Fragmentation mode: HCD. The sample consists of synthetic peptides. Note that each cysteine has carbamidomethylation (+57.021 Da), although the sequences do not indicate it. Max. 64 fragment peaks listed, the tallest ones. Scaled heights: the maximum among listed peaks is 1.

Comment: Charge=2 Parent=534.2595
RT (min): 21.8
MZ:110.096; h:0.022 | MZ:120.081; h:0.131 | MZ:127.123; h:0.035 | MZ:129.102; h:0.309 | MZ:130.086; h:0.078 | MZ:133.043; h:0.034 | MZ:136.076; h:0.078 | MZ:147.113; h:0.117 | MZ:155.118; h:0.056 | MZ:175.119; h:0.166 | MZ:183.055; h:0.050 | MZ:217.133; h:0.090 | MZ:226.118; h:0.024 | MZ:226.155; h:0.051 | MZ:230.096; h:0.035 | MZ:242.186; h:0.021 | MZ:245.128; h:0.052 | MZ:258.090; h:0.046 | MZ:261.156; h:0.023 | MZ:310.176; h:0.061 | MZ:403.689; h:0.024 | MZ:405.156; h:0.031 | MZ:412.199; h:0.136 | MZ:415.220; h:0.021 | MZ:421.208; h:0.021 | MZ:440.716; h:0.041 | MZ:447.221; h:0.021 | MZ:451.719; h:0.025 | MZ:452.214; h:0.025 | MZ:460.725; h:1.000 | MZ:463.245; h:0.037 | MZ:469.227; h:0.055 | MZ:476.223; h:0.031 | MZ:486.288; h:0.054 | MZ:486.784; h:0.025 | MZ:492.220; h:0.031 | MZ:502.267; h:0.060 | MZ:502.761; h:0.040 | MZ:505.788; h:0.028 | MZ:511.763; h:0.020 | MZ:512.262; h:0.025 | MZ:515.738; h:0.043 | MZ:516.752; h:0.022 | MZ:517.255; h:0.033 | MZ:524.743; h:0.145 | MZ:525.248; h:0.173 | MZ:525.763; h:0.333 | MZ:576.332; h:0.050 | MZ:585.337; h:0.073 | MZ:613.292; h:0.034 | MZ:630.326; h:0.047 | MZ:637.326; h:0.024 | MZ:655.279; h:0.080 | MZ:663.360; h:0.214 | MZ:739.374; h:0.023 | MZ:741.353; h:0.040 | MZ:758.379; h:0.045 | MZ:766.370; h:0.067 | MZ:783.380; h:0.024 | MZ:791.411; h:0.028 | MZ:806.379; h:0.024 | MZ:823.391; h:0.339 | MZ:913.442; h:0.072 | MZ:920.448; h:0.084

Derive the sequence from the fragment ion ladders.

The precursor at m/z 534.2595, charge 2+, has a neutral mass of 1066.504 Da.

y fragments, read from the C-terminus, starting with one water and one proton (19.018):
y1 175.119: +156.101 = R
y3 463.245: +288.126 = possibly C(+57.02) + K
y4 576.332: +113.087 = L/I
y5 663.360: +87.028 = S
y6 823.391: +160.031 = C(+57.02)
y7 920.448: +97.057 = P
From the last y ion to the whole peptide (MH+): 147.06 = F

From the N-terminus, the b series, with one proton (1.007) as its origin:
b2 245.128: +244.121 = possibly F + P, or L/I + M
b3 405.156: +160.028 = C(+57.02)

So far the sequence reads FPCSL<gap 288.126>R, with masses in place of the unread parts. I and L are not distinguished.

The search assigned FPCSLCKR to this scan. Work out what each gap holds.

The gap of 288.126 is C[Carbamidomethyl]K, calculated 288.126.
Whole peptide: calculated 1066.505 Da, measured 1066.504.

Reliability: almost certain
Peaks accounted for: 120.081 (F immonium); 133.043 (C(cam) immonium); 175.119 (y1); 217.133 (a2); 230.096 (int PC-CO); 245.128 (b2); 258.090 (int PC); 403.689 (y6-NH3(2+)); 405.156 (b3); 412.199 (y6(2+)); 451.719 (y7-H2O(2+)); 452.214 (y7-NH3(2+)); 460.725 (y7(2+)); 463.245 (y3); 576.332 (y4); 663.360 (y5); 823.391 (y6); 920.448 (y7)